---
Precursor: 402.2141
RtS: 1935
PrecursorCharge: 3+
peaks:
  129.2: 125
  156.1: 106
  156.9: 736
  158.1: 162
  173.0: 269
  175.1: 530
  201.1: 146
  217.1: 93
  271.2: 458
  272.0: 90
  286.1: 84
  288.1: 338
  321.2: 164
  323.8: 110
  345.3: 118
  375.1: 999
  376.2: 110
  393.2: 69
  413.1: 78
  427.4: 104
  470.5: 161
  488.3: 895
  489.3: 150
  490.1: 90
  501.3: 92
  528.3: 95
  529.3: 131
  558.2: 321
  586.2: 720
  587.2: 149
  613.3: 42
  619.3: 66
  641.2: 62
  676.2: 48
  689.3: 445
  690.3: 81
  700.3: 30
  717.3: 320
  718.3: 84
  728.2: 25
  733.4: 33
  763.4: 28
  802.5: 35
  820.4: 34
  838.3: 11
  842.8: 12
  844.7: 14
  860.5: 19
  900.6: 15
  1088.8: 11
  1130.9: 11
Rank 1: MRPGSGMLSIR (0.99)
Modified residues: none; Elemental formula: C49H89N17O14S2; Calculated mass: 1203.6216 Da; Precursor error: -1.0 ppm; Matched intensity: 57%; Cleavages seen: 7 of 10; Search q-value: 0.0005; Taxon: Mus musculus; Precursor neutral mass: 1203.620 Da
Assignments:
- 175.1: y1
- 271.2: y2-17 or b2-17
- 288.1: y2 or b2
- 375.1: y3
- 376.2: y3+i
- 488.3: y4
- 489.3: y4+i
- 528.3: y10-18^2
- 529.3: b5
- 586.2: b6
- 587.2: b6+i
- 619.3: y5
- 676.2: y6
- 700.3: b7-17
- 717.3: b7
- 718.3: b7+i
- 763.4: y7
- 802.5: y8-18
- 820.4: y8

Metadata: The sample under study is from Mus musculus. Conditions of this sample: strain: Swiss; material: brain synaptic membrane fraction; time: postnatal day 15. Digestion enzyme: trypsin. The mass spectrometer used was Orbitrap Fusion, with HCD as the fragmentation method. Low-resolution MS/MS; allow 0.5 m/z on fragment masses.